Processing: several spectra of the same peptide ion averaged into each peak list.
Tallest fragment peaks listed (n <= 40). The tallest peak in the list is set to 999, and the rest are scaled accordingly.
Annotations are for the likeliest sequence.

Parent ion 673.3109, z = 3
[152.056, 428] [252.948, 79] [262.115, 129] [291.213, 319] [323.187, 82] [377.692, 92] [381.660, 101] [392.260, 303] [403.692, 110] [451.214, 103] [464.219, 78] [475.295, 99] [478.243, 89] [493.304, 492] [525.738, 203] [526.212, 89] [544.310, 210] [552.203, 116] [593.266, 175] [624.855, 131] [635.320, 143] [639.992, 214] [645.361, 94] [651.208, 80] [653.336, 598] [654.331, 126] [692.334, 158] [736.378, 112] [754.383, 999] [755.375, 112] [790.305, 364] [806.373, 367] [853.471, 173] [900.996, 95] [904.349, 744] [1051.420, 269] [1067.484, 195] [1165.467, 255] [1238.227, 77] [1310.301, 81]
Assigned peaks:
  291.21 y1+ +K[iTRAQ4plex]
  392.26 y2+ +T
  493.30 y3+ +T
  653.34 y4+ +C[Carbamidomethyl]
  754.38 y5+ +T
  377.69 y5++
  790.31 b5+
  904.35 b6+ +N
  1051.42 b7+ +F
  1165.47 b8+ +N
  475.30 y3-H2O+
  635.32 y4-H2O+
  736.38 y5-H2O+
  478.24 b3-H3PO4+
  593.27 b4-H3PO4+
  692.33 b5-H3PO4+
  806.37 b6-H3PO4+
  1067.48 b8-H3PO4+
  262.12 int NF
  654.33 y4+ isotope
  755.38 y5+ isotope
Top hit: [iTRAQ4plex]-TYS[Phospho]DVNFNVTC[Carbamidomethyl]TTK[iTRAQ4plex]
Confidence: likely, 80%
Not ruled out: [iTRAQ4plex]-T[Phospho]YSDVNFNVTC[Carbamidomethyl]TTK[iTRAQ4plex] (long shot, 15%)

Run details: Source species: Plasmodium falciparum. Fragmentation: HCD.